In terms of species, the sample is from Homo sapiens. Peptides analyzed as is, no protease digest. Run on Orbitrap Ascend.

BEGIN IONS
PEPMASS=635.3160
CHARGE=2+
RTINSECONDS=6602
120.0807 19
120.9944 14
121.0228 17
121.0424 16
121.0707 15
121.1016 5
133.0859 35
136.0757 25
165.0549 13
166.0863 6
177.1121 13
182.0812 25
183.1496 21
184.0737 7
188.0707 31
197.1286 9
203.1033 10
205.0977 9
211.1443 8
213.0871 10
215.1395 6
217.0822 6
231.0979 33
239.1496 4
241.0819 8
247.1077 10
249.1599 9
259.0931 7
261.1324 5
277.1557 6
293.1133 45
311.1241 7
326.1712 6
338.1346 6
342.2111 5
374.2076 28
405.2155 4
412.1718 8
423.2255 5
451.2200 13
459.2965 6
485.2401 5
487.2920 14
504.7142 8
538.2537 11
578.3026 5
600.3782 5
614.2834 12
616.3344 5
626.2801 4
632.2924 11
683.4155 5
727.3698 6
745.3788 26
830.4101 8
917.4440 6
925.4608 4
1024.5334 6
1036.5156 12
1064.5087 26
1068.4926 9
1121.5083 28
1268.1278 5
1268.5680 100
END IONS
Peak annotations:
293.11: y2-18
231.10: a2
374.21: internal PIY
745.38: b6
182.08: y1
136.08: imm Y
487.29: internal PIYI
451.22: b4-18
614.28: b5-18
632.29: b5
412.17: y3
241.08: b2-18
259.09: b2
311.12: y2
727.37: b6-18
338.13: b3-18
600.38: internal PIYII
Candidate: EEPIYIITEY (confident)
Calculated monoisotopic mass: 1268.6176 Da
Cleavages seen: 6 of 9
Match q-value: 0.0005
Protein: Tyrosine-protein kinase Lyn (LYN, P07948)
Position in protein: 312-321
Organism: Homo sapiens
Order taken from the database: P3-Y5